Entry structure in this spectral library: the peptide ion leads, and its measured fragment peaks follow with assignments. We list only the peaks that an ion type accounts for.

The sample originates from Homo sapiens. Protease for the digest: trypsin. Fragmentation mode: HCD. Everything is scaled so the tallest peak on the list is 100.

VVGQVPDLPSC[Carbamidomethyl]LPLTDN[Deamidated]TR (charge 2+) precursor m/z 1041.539
m/z: 1698.829; ab: 6; id: y15
m/z: 1599.765; ab: 100; id: y14
m/z: 1582.742; ab: 6; id: y14-NH3
m/z: 1502.711; ab: 5; id: y13
m/z: 1387.684; ab: 27; id: y12
m/z: 1274.601; ab: 60; id: y11
m/z: 1257.572; ab: 3; id: y11-NH3
m/z: 1247.648; ab: 4; id: b12-H2O
m/z: 1177.550; ab: 6; id: y10
m/z: 1090.522; ab: 7; id: y9
m/z: 800.389; ab: 4; id: y14^2+
m/z: 799.389; ab: 3; id: y7-H2O
m/z: 483.291; ab: 12; id: b5
m/z: 466.264; ab: 4; id: b5-NH3
m/z: 455.296; ab: 11; id: a5
m/z: 425.239; ab: 6; id: VPDL internal
m/z: 384.223; ab: 45; id: b4
m/z: 356.228; ab: 14; id: a4
m/z: 326.170; ab: 12; id: PDL internal
m/z: 312.156; ab: 4; id: VPD internal
m/z: 285.155; ab: 38; id: VGQ internal
m/z: 256.165; ab: 3; id: b3
m/z: 229.118; ab: 4; id: DL internal
m/z: 228.134; ab: 4; id: QV internal
m/z: 213.087; ab: 14; id: PD internal
m/z: 201.123; ab: 4; id: DL-CO internal
m/z: 200.139; ab: 4; id: QV-CO internal
m/z: 199.144; ab: 26; id: b2
m/z: 186.087; ab: 20; id: GQ internal
m/z: 185.092; ab: 3; id: PS internal
m/z: 175.119; ab: 11; id: y1
m/z: 171.149; ab: 15; id: a2
Probability: 90%